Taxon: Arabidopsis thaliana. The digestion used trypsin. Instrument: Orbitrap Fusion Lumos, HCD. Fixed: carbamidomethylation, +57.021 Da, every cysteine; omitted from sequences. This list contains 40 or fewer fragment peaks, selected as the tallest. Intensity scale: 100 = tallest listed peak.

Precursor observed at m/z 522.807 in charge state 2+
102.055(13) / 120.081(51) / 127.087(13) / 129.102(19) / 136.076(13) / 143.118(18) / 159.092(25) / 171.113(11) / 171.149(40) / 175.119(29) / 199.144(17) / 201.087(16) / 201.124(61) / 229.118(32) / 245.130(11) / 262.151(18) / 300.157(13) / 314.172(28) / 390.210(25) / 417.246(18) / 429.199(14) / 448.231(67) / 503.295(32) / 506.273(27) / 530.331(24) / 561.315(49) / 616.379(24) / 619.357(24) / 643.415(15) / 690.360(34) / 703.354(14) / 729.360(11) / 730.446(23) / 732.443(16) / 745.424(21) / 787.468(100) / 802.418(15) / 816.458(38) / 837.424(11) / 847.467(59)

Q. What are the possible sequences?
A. {"SGLGSLLLER": "confident"}

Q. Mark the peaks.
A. E immonium = 102.06, y1 = 175.12, y3 = 417.25, y4 = 530.33, y5 = 643.42, y6 = 730.45, y7 = 787.47

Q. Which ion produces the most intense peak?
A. The peak at m/z 787.468 is y7: the last 7 residues (GSLLLER), charge 1+.

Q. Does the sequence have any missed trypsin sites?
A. No.